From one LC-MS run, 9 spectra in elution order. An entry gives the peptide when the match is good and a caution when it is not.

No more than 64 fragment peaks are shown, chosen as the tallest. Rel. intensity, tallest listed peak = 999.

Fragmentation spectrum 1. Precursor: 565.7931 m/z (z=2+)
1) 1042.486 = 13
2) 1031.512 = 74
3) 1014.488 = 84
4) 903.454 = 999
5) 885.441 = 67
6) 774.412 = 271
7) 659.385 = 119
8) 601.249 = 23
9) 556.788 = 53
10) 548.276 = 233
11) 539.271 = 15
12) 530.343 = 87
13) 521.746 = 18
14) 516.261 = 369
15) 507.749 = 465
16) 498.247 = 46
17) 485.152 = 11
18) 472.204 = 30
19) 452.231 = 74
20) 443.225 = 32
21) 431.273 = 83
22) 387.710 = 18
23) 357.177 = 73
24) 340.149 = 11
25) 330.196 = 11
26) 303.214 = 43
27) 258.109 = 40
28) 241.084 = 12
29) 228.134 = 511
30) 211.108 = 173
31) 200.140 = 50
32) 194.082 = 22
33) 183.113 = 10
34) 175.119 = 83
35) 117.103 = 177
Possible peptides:
  TAP(ox)ADEVKQR - 0.70
  VQELDKENR - 0.15
Different peptides fit this precursor.
Fragment matches (best match): {"175.119": "y1+", "431.273": "y3+", "530.343": "y4+", "659.385": "y5+", "330.196": "y5++", "774.412": "y6+", "387.710": "y6++", "357.177": "b4+", "472.204": "b5+", "601.249": "b6+", "556.788": "parent-H2O++"}

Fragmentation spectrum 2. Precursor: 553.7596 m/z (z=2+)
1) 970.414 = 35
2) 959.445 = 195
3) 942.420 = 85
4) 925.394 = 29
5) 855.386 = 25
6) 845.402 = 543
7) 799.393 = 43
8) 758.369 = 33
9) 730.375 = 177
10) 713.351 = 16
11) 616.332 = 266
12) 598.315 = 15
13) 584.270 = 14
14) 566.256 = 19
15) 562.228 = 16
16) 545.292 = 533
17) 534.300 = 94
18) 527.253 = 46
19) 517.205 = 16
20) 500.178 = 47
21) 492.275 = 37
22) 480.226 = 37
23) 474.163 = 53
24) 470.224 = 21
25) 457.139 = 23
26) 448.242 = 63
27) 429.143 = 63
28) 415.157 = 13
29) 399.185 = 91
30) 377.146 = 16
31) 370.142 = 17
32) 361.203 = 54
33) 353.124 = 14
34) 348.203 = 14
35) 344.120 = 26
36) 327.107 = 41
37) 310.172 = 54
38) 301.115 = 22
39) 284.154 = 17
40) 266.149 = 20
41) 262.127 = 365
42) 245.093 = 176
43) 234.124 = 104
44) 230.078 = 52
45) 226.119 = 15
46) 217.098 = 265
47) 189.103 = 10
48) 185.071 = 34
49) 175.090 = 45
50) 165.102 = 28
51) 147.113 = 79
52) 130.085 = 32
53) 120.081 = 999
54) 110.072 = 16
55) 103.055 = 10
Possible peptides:
  FNN(deam)NAPSVDK - 0.99
Fragment matches: {"147.113": "y1+", "448.242": "y4+", "545.292": "y5+", "616.332": "y6+", "730.375": "y7+", "845.402": "y8+", "959.445": "y9+", "480.226": "y9++", "377.146": "b3+", "562.228": "b5+", "130.085": "y1-NH3+", "598.315": "y6-H2O+", "713.351": "y7-NH3+", "942.420": "y9-NH3+", "245.093": "b2-NH3+", "474.163": "b4-NH3+", "234.124": "a2+", "230.078": "internal NN(deam)", "301.115": "internal N(deam)NA", "344.120": "internal NN(deam)N", "399.185": "internal PSVD", "415.157": "internal NN(deam)NA", "120.081": "imm(F)"}

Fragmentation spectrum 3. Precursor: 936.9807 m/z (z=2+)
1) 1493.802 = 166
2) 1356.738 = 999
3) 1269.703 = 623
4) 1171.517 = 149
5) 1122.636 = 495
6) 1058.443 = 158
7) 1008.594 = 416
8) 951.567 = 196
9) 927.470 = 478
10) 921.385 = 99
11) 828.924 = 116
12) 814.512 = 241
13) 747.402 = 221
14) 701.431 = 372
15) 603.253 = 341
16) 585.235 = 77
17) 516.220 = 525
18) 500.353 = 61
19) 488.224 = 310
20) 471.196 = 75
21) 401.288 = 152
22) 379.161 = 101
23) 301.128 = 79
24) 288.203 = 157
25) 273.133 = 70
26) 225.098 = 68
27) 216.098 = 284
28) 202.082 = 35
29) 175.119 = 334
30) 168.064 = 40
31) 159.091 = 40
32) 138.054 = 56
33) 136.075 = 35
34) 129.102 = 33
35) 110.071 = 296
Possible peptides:
  TNYHSFNGHISNVILR with an M+1 precursor - 0.99
Fragment matches: {"175.119": "y1+", "288.203": "y2+", "401.288": "y3+", "500.353": "y4+", "701.431": "y6+", "814.512": "y7+", "951.567": "y8+", "1008.594": "y9+", "1122.636": "y10+", "1269.703": "y11+", "1356.738": "y12+", "1493.802": "y13+", "747.402": "y13++", "216.098": "b2+", "379.161": "b3+", "516.220": "b4+", "603.253": "b5+", "921.385": "b8+", "1058.443": "b9+", "1171.517": "b10+", "585.235": "b5-H2O+", "488.224": "a4+", "927.470": "parent-H2O++", "202.082": "internal SN", "225.098": "internal HS", "273.133": "internal YH-CO", "301.128": "internal YH", "110.071": "imm(H)", "136.075": "imm(Y)"}

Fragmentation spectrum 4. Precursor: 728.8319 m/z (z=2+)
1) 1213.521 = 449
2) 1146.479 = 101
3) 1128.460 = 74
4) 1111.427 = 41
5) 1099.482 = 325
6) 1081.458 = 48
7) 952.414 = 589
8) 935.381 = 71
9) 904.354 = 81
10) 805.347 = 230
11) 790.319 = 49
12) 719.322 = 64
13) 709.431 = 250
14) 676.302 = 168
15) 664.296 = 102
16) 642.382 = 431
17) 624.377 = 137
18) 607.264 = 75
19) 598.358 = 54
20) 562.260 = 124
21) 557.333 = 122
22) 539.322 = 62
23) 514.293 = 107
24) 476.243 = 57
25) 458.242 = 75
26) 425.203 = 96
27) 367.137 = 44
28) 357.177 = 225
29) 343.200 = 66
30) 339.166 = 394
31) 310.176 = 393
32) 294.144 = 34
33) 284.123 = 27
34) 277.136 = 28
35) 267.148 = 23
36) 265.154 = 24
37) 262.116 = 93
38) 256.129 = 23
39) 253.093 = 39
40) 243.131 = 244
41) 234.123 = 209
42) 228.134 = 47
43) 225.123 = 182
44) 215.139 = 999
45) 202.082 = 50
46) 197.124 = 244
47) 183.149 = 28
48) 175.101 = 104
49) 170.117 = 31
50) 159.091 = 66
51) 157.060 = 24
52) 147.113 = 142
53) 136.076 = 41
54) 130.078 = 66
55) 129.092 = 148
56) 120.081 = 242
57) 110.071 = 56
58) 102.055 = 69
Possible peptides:
  EINFFENHDYK with an M+1 precursor - 0.99
Fragment matches: {"147.113": "y1+", "310.176": "y2+", "425.203": "y3+", "562.260": "y4+", "676.302": "y5+", "805.347": "y6+", "952.414": "y7+", "1099.482": "y8+", "1213.521": "y9+", "607.264": "y9++", "243.131": "b2+", "357.177": "b3+", "1146.479": "b9+", "935.381": "y7-NH3+", "1081.458": "y8-H2O+", "225.123": "b2-H2O+", "339.166": "b3-H2O+", "1128.460": "b9-H2O+", "102.055": "a1+", "215.139": "a2+", "719.322": "parent-H2O++", "228.134": "internal IN", "234.123": "internal NF-CO", "253.093": "internal HD", "262.116": "internal NF", "367.137": "internal NHD", "110.071": "imm(H)", "120.081": "imm(F)", "136.076": "imm(Y)"}

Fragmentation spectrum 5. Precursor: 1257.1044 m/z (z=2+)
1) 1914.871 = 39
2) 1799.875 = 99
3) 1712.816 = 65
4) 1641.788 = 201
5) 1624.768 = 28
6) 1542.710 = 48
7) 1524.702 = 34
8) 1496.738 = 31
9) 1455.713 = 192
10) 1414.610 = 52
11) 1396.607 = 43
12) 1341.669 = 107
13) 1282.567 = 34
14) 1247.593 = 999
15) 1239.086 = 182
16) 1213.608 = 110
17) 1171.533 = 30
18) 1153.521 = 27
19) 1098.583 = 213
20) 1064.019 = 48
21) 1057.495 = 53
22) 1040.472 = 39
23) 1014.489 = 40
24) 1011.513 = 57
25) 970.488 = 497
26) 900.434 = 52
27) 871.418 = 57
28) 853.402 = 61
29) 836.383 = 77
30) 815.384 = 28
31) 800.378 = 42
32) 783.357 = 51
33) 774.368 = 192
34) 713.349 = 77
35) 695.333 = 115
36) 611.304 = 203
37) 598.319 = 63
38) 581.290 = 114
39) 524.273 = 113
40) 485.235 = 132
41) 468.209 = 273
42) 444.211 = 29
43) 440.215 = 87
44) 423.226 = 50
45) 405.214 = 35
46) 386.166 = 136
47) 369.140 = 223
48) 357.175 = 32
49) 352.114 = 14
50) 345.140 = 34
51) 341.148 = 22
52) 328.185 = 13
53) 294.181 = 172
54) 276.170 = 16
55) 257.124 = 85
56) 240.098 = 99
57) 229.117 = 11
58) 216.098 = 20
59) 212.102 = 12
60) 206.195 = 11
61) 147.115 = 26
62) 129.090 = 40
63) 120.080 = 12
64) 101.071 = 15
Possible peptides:
  SQEVLDSAWNQDKPVYQTEFK with an M+1 precursor - 0.98
Fragment matches: {"147.115": "y1+", "294.181": "y2+", "423.226": "y3+", "524.273": "y4+", "815.384": "y6+", "1011.513": "y8+", "1496.738": "y12+", "216.098": "b2+", "345.140": "b3+", "444.211": "b4+", "276.170": "y2-H2O+", "405.214": "y3-H2O+", "1247.593": "parent-H2O++", "328.185": "internal VLD", "357.175": "internal QEV", "101.071": "imm(Q)", "120.080": "imm(F)"}

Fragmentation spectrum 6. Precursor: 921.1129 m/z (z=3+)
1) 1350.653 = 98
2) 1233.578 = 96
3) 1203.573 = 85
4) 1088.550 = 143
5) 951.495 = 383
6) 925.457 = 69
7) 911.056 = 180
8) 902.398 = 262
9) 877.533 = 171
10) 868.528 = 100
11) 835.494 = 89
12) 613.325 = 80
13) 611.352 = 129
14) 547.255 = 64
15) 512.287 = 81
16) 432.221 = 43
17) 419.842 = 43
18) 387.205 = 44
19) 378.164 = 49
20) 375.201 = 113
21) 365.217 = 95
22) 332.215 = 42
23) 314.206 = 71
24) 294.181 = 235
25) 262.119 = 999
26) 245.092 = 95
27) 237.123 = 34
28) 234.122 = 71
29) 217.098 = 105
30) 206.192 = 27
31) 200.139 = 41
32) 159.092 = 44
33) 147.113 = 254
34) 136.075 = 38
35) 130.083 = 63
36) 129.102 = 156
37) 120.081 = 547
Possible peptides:
  FNLGN(deam)GAHIENNKFDHPQDVFAFK with an M+1 precursor - 0.80
Fragment matches: {"147.113": "y1+", "294.181": "y2+", "365.217": "y3+", "512.287": "y4+", "611.352": "y5+", "951.495": "y8+", "1088.550": "y9+", "1203.573": "y10+", "1350.653": "y11+", "262.119": "b2+", "375.201": "b3+", "432.221": "b4+", "547.255": "b5+", "925.457": "b9+", "129.102": "y1-H2O+", "245.092": "b2-NH3+", "234.122": "a2+", "120.081": "imm(F)"}

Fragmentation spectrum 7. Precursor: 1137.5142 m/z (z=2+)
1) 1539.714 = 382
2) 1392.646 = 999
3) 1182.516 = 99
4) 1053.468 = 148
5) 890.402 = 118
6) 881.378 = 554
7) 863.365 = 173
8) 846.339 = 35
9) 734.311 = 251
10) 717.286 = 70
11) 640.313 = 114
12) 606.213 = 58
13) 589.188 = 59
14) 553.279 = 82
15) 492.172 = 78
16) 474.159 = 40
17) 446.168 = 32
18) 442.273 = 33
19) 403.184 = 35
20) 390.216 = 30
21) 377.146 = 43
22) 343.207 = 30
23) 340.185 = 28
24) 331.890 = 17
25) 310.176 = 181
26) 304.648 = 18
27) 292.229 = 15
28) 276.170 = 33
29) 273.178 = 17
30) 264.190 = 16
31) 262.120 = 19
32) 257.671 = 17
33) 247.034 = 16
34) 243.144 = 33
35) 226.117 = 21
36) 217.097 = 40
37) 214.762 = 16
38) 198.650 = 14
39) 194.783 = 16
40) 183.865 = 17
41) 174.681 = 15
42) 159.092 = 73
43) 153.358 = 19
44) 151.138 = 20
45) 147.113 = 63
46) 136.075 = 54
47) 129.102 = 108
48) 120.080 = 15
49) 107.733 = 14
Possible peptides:
  FGGDDNKFPLEYSYSGWYK with an M+1 precursor - 0.99
Fragment matches: {"147.113": "y1+", "310.176": "y2+", "553.279": "y4+", "640.313": "y5+", "890.402": "y7+", "1053.468": "y8+", "1182.516": "y9+", "1392.646": "y11+", "1539.714": "y12+", "262.120": "b3+", "377.146": "b4+", "492.172": "b5+", "606.213": "b6+", "734.311": "b7+", "881.378": "b8+", "129.102": "y1-H2O+", "474.159": "b5-H2O+", "589.188": "b6-NH3+", "717.286": "b7-NH3+", "863.365": "b8-H2O+", "243.144": "internal NK", "276.170": "internal KF", "340.185": "internal PLE", "390.216": "internal NKF", "120.080": "imm(F)", "136.075": "imm(Y)", "159.092": "imm(W)"}

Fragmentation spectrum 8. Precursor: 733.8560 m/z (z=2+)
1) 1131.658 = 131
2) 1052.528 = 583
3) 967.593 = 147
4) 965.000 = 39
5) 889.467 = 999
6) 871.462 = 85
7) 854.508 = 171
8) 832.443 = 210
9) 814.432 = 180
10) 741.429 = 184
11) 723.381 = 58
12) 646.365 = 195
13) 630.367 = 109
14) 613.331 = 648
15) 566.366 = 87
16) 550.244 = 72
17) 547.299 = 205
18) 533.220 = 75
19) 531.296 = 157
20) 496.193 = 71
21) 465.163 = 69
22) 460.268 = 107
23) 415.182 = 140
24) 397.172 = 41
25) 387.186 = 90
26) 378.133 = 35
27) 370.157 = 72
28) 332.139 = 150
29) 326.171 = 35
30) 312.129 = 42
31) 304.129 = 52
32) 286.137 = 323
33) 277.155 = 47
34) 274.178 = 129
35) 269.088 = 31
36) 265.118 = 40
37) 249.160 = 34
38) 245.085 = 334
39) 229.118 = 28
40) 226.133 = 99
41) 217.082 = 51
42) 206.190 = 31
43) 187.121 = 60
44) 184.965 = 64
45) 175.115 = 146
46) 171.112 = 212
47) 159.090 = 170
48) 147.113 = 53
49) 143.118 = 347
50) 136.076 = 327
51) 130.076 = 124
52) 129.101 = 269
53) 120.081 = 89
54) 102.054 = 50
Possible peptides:
  GLDEYGW(ox)VAWVR - 0.55
  GLDEYGWVAW(ox)VR - 0.15
The doubt is over which residue is modified.
Fragment matches (best match): {"460.268": "y3+", "531.296": "y4+", "630.367": "y5+", "832.443": "y6+", "889.467": "y7+", "1052.528": "y8+", "171.112": "b2+", "286.137": "b3+", "415.182": "b4+", "397.172": "b4-H2O+", "143.118": "a2+", "387.186": "a4+", "229.118": "internal LD", "465.163": "internal DEYG", "102.054": "imm(E)", "136.076": "imm(Y)", "159.090": "imm(W)"}

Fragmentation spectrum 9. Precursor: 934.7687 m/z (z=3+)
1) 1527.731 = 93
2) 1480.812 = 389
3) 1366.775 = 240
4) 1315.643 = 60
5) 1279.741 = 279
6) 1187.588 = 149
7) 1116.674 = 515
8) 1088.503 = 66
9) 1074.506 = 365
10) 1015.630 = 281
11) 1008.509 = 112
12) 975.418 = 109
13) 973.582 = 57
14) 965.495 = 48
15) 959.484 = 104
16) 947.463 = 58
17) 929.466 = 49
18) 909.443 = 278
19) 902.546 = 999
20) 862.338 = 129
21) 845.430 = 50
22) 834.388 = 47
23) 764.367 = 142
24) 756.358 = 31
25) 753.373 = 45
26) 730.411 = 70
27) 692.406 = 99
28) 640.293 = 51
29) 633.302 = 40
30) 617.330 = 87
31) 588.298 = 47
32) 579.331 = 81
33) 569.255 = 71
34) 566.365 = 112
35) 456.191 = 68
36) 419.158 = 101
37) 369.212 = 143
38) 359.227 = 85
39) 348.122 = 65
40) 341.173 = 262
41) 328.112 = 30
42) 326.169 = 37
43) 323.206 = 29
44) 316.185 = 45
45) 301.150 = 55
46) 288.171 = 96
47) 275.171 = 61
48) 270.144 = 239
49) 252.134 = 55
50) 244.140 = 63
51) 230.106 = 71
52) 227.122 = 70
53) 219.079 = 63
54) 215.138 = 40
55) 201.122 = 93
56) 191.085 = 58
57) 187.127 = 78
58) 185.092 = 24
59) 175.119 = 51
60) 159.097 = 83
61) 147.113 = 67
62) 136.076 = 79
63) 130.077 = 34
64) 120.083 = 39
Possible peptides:
  SMEAWQEILAN(deam)PDQIDNDIDNLQK with an M+1 precursor - 0.85
Fragment matches: {"147.113": "y1+", "275.171": "y2+", "617.330": "y5+", "730.411": "y6+", "845.430": "y7+", "959.484": "y8+", "1074.506": "y9+", "1187.588": "y10+", "1315.643": "y11+", "1527.731": "y13+", "764.367": "y13++", "219.079": "b2+", "348.122": "b3+", "419.158": "b4+", "862.338": "b7+", "975.418": "b8+", "1088.503": "b9+", "191.085": "a2+", "328.112": "internal N(deam)PD", "569.255": "internal PDQID"}

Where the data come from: Cleavage enzyme: trypsin. Instrument = LTQ Orbitrap Elite.